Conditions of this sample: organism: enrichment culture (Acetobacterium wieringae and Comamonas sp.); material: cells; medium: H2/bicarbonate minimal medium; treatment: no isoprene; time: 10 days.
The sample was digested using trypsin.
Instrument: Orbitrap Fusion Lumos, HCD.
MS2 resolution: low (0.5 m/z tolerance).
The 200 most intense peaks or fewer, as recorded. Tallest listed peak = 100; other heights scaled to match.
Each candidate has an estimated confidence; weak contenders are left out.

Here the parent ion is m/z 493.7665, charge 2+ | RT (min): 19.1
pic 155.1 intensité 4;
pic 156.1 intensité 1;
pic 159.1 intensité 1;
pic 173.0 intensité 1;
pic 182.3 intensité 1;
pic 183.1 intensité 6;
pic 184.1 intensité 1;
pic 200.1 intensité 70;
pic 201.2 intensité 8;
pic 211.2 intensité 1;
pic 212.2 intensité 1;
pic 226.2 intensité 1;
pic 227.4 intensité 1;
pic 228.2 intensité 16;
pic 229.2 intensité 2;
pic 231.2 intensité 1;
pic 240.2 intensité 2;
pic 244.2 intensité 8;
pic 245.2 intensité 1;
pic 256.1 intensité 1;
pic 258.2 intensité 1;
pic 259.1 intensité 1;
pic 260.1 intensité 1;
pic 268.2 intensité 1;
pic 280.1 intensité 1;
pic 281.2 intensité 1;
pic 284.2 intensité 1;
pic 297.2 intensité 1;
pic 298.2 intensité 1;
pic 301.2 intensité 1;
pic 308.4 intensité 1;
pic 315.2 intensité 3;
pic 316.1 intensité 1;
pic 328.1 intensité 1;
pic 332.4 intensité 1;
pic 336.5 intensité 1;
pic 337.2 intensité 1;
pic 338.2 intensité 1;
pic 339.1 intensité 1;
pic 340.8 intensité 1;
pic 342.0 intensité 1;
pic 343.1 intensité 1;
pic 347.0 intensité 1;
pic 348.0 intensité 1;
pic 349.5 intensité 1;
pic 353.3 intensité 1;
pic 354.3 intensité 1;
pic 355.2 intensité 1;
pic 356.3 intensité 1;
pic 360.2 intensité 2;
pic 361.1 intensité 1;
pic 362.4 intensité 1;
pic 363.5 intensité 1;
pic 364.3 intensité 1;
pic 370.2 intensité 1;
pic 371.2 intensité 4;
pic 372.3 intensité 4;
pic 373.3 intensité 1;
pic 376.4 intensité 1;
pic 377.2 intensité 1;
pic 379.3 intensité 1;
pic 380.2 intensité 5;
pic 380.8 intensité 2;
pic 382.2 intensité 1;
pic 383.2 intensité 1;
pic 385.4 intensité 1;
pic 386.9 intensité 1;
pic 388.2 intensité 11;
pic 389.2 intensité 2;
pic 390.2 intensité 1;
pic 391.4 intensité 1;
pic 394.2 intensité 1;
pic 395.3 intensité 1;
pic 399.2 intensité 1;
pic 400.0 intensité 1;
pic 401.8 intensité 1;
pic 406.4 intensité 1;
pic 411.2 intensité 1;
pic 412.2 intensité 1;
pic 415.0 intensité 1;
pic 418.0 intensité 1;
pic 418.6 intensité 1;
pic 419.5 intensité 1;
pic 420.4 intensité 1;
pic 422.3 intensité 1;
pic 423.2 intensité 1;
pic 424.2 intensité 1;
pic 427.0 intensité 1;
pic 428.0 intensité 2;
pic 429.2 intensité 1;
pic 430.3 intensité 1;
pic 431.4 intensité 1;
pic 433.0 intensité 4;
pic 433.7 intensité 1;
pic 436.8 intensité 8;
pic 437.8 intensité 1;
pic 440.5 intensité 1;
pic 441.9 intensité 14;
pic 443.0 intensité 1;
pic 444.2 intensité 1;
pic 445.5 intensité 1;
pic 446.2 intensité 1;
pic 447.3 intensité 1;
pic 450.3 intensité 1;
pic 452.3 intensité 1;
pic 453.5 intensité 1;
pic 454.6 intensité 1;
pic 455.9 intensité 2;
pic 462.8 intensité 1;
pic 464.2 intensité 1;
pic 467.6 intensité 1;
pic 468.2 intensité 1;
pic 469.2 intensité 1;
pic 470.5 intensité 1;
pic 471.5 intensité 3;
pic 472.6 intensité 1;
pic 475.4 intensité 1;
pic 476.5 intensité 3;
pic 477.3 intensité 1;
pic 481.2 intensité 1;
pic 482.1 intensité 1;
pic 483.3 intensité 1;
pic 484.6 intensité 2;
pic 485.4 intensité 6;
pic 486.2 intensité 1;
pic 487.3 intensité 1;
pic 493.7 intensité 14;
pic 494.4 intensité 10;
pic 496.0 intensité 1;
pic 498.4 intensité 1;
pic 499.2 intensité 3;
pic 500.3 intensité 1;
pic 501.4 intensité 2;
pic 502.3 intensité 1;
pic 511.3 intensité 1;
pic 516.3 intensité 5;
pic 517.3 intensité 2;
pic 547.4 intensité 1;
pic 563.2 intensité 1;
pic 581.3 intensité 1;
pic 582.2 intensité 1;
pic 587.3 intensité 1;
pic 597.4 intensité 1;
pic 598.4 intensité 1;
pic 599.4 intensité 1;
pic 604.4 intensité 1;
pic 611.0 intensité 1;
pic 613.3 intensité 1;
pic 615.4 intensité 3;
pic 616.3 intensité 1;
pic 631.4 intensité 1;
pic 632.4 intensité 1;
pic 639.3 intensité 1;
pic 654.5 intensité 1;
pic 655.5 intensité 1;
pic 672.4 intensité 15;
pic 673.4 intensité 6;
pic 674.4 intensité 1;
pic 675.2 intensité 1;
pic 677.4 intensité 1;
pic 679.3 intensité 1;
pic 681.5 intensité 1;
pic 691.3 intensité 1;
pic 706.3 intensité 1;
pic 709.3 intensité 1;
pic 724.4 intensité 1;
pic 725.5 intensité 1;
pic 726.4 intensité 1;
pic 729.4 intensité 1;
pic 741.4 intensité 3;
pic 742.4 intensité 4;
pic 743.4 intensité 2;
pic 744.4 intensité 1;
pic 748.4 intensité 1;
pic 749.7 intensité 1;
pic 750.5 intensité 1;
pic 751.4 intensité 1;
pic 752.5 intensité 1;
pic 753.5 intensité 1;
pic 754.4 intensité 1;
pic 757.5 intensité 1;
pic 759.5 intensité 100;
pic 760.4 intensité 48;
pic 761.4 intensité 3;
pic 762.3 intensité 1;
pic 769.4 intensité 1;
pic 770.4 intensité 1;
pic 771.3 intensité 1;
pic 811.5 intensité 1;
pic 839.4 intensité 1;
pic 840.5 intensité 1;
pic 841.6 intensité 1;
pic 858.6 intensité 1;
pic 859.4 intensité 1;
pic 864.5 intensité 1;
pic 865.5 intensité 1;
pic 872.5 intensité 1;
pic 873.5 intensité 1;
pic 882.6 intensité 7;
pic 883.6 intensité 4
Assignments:
mz,ion
244.2,y2
672.4,y6
759.5,y7
380.2,y7^2+
436.8,y8^2+
228.2,b2
315.2,b3
741.4,y7-H2O
742.4,y7-NH3
371.2,y7-H2O^2+
200.1,a2
673.4,y6 isotope
760.4,y7 isotope
Proposed peptide: NISGNEKPK
Confidence: almost certain
PTMs: none; Monoisotopic mass: 985.5193 Da; Explained intensity: 56%; Cleavages seen: 4 of 8; Observed mass: 985.518 Da; Residues the ladder does not order: G4-K7, P8-K9